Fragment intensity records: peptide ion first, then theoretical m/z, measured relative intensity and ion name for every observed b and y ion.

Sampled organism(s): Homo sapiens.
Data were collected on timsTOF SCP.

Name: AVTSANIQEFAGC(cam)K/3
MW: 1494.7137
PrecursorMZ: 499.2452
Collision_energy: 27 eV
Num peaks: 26
272.160 12 b3
291.639 5 y5++
307.143 26 y2
356.160 9 y6++
359.193 6 b4
364.165 45 y3
420.189 7 y7++
430.230 18 b5
435.202 77 y4
476.731 9 y8++
533.753 4 y9++
544.273 42 b6
569.271 4 y10++
582.270 100 y5
657.357 25 b7
663.311 5 y12++
711.313 75 y6
712.846 3 y13++
785.415 9 b8
839.372 52 y7
914.458 6 b9
952.456 8 y8
1061.526 3 b10
1066.499 7 y9
1137.536 4 y10
1224.568 3 y11

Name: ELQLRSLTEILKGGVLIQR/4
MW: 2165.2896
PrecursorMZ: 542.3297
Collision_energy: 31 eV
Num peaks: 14
243.134 56 b2
303.178 61 y2
416.262 44 y3
435.780 54 y8++
529.346 35 y4
628.414 21 y5
640.378 16 b5
663.909 21 y12++
685.436 28 y6
742.457 100 y7
870.552 40 y8
898.559 6 y16++
941.541 53 b8
983.636 26 y9

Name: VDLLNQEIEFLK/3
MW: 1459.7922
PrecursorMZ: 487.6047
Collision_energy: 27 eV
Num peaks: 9
260.197 100 y2
328.187 68 b3
407.265 97 y3
536.308 34 y4
649.392 71 y5
683.372 37 b6
778.435 85 y6
812.415 70 b7
1020.536 16 y8

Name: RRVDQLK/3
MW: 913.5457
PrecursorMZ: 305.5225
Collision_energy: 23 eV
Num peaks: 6
264.156 100 b4++
328.185 72 b5++
412.278 28 b3
503.282 25 y4
527.305 42 b4
655.363 37 b5

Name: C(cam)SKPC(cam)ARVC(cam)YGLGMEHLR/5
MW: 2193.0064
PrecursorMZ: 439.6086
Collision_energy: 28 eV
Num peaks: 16
213.135 64 y3++
248.070 75 b2
288.203 100 y2
371.687 31 y6++
376.165 24 b3
425.262 67 y3
456.740 41 y8++
554.305 64 y4
560.246 36 b9++
633.248 29 b5
670.289 65 b11++
685.345 86 y5
742.366 92 y6
855.451 42 y7
861.405 29 y14++
912.472 27 y8

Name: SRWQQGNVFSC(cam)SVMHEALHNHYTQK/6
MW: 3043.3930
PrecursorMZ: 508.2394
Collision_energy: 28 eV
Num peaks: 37
244.140 23 b2
275.171 15 y2
343.672 33 b5++
372.183 29 b6++
376.219 23 y3
395.696 22 y6++
429.204 30 b7++
430.220 31 b3
464.225 27 y7++
478.738 18 b8++
520.767 17 y8++
539.282 17 y4
552.273 42 b9++
556.286 22 y9++
558.278 100 b4
595.789 7 b10++
620.807 19 y10++
676.341 34 y5
686.337 31 b5
689.337 18 y11++
719.320 20 b12++
743.358 34 b6
754.857 27 y12++
790.384 21 y6
804.391 28 y13++
834.375 8 b14++
847.907 34 y14++
857.401 62 b7
927.443 26 y7
927.922 17 y15++
956.470 26 b8
967.425 8 b16++
971.438 6 y16++
1040.527 3 y8
1103.538 22 b9
1111.564 16 y9
1240.607 6 y10

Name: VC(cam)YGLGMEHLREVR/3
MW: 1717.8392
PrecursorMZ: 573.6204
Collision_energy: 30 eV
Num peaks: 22
260.106 14 b2
274.187 12 y2
280.169 3 y4++
403.230 1 y3
405.241 8 y6++
423.170 2 b3
469.762 4 y7++
480.191 5 b4
535.282 5 y8++
559.331 3 y4
563.793 17 y9++
593.275 1 b5
620.335 8 y10++
648.846 55 y11++
672.415 2 y5
723.337 1 b12++
730.377 100 y12++
809.474 2 y6
810.393 31 y13++
938.517 2 y7
1126.579 1 y9
1445.666 1 b12

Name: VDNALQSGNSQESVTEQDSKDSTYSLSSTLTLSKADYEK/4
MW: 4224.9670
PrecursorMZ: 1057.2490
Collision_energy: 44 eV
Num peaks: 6
329.146 94 b3
400.183 12 b4
513.267 50 b5
641.325 100 b6
728.357 67 b7
1167.626 43 y10

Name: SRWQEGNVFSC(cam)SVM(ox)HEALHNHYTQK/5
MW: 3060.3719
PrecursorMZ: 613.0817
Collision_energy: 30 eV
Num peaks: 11
430.220 43 b3
556.286 77 y9++
558.278 100 b4
689.337 91 y11++
812.388 64 y13++
855.904 47 y14++
858.385 72 b7
935.920 77 y15++
957.454 61 b8
1111.564 31 y9
1136.505 54 b19++

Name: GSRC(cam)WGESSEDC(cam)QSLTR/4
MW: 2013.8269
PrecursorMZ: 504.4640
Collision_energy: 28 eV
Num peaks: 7
301.162 100 b3
389.251 80 y3
476.283 23 y4
604.341 34 y5
647.272 12 b5
920.368 44 b8
1008.441 62 y8

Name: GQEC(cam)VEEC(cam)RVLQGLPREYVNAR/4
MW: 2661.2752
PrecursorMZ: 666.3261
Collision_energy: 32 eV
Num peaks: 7
315.130 83 b3
459.267 88 y4
475.161 63 b4
574.229 51 b5
651.849 96 y11++
757.926 100 y13++
773.343 51 b13++

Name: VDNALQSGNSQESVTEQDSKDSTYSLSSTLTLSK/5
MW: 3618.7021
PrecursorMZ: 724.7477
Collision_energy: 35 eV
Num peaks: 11
329.146 57 b3
331.708 100 y6++
400.183 69 b4
448.277 19 y4
561.361 37 y5
641.325 41 b6
662.408 34 y6
749.440 21 y7
836.472 45 y8
949.556 66 y9
1036.589 49 y10

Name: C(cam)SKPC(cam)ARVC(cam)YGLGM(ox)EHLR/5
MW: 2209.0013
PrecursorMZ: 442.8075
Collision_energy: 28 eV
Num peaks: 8
288.203 74 y2
379.684 10 y6++
425.262 100 y3
480.231 61 b8++
554.305 68 y4
670.289 10 b11++
758.361 55 y6
871.445 51 y7

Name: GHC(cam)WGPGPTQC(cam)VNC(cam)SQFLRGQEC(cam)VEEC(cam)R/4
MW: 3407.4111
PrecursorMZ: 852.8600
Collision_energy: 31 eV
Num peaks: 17
539.730 46 b10++
541.198 100 b4
598.219 46 b5
619.745 60 b11++
661.782 32 y10++
669.279 47 b12++
695.272 37 b6
726.301 68 b13++
752.293 22 b7
791.859 44 y12++
899.404 66 y14++
950.394 44 b9
979.419 82 y15++
987.396 95 b17++
1036.441 77 y16++
1085.975 20 y17++
1230.020 32 y19++